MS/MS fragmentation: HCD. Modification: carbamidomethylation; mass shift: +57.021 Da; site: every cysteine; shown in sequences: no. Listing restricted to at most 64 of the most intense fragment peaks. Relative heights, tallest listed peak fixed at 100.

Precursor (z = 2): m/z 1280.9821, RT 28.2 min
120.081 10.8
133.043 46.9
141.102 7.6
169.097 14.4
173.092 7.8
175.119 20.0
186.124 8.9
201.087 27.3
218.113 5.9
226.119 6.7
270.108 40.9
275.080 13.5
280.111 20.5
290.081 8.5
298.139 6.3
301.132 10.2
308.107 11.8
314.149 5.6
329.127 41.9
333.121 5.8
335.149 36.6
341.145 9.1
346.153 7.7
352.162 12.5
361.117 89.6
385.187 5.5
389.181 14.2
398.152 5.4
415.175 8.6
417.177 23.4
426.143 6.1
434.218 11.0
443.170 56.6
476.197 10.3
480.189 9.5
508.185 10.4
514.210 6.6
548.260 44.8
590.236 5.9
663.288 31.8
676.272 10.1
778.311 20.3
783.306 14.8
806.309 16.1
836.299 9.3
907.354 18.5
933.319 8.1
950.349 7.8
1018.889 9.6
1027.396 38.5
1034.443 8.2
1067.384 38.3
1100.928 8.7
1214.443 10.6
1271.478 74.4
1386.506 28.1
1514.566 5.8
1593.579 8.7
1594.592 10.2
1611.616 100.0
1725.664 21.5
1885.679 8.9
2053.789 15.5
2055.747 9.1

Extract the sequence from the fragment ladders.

Precursor (2+) at m/z 1280.9821: neutral mass 2559.950 Da.

y series read C-terminus first; origin at water plus a proton (19.018):
y1 175.119: +156.101 = R
y2 335.149: +160.030 = C(+57.02)
y3 434.218: +99.069 = V
y4 548.260: +114.042 = N
y5 663.288: +115.028 = D
y6 778.311: +115.023 = D
y7 907.354: +129.043 = E
y8 1067.384: +160.030 = C(+57.02)
y9 1214.443: +147.059 = F
y10 1271.478: +57.035 = G
y11 1386.506: +115.028 = a mass that would fit D
y12 1514.566: +128.060 = Q
y13 1611.616: +97.050 = P
y14 1725.664: +114.048 = N
y15 1885.679: +160.015 = C(+57.02)
y? 2053.789: +168.110 = a gap (residues unknown)
From the end of the y ladder to the whole peptide (MH+): 507.17 = a gap (residues unknown)

b series read N-terminus first; origin at a proton (1.007):
b2 201.087: +200.080 = a gap that could be A + E
b3 361.117: +160.030 = C(+57.02)
b4 508.185: +147.068 = F
b6 676.272: +168.087 = a gap that could be A + P
b7 836.299: +160.027 = C(+57.02)
b8 950.349: +114.050 = N

These steps get as far as [200.080]CF[168.087]CNPQ[115.028]GFCEDDNVCR, leaving the gaps open.

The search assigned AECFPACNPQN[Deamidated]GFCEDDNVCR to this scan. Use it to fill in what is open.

AE weighs 200.080, for the gap of 200.080.
PA weighs 168.090, for the gap of 168.087.
N[Deamidated] weighs 115.027, for the gap of 115.028.
The peptide's calculated mass is 2559.951 Da.

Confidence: very high
Peak assignments: 175.119 [y1]; 335.149 [y2]; 434.218 [y3]; 548.260 [y4]; 663.288 [y5]; 778.311 [y6]; 907.354 [y7]; 1067.384 [y8]; 1214.443 [y9]; 1271.478 [y10]; 1386.506 [y11]; 1514.566 [y12]; 1611.616 [y13]; 806.309 [y13++]; 1725.664 [y14]; 1885.679 [y15]; 2053.789 [y17]; 1027.396 [y17++]; 1100.928 [y18++]; 201.087 [b2]; 361.117 [b3]; 508.185 [b4]; 676.272 [b6]; 836.299 [b7]; 950.349 [b8]; 1594.592 [y13-NH3]; 1018.889 [y17-NH3++]; 933.319 [b8-NH3]; 173.092 [a2]; 333.121 [a3]; 480.189 [a4]; 141.102 [internal-PA-CO]; 169.097 [internal-PA]; 226.119 [internal-PQ]; 275.080 [internal-CN]; 280.111 [internal-CF-CO]; 290.081 [internal-EC]; 308.107 [internal-CF]; 329.127 [internal-PAC]; 341.145 [internal-PQN[Deamidated]]; 443.170 [internal-PACN]; 476.197 [internal-CFPA]; 120.081 [Imm-F]; 133.043 [Imm-C(cam)]